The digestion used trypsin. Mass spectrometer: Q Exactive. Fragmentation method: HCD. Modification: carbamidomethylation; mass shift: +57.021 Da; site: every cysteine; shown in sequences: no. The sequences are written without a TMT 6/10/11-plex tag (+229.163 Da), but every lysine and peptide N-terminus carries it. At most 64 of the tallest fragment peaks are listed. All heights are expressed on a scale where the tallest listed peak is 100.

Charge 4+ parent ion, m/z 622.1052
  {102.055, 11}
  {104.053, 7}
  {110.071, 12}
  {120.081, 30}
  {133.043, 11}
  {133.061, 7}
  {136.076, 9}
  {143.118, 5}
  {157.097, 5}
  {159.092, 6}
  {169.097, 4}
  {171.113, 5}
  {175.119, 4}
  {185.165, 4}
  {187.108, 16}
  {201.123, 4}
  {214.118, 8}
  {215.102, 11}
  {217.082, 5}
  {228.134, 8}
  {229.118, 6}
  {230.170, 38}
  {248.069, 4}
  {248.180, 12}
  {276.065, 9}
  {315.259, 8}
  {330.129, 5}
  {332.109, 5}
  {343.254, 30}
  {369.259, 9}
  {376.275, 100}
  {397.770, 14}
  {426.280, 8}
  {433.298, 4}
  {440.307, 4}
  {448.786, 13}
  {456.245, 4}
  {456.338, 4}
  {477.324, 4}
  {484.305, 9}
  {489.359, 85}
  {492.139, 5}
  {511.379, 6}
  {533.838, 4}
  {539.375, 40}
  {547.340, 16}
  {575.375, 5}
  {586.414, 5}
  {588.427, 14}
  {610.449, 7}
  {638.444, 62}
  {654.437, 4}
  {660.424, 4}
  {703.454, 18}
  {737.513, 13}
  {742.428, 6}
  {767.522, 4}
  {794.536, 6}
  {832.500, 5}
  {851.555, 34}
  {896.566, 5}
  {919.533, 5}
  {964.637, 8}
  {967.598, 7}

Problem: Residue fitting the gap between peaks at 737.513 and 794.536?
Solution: The two peaks differ by 57.023; this matches glycine (G), residue mass 57.021.

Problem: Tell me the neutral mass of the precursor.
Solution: 2484.392 Da, which is the difference m/z − 1.00728 multiplied by 4.

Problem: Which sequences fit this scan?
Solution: LPVVVGGLLDVDCSEDVIK, confident, 99%

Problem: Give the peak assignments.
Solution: y1 376.275; y2 489.359; y3 588.427; y4 703.454; y5 832.500; y6 919.533; b1 343.254; b2 440.307; b3 539.375; b4 638.444; b5 737.513; b6 794.536; b7 851.555; b8 964.637; a1 315.259; a3 511.379; a4 610.449; internal-GL-CO 143.118; internal-VG 157.097; internal-GL 171.113; internal-DV-CO 187.108; internal-LD-CO 201.123; internal-VGG 214.118; internal-DV 215.102; internal-SE 217.082; internal-GGL 228.134; internal-LD 229.118; internal-CS 248.069; internal-DC 276.065; internal-DVD 330.129; internal-SED 332.109; internal-DCSE 492.139; E immonium 102.055; C(cam) immonium 133.043; cleaved tag 230.170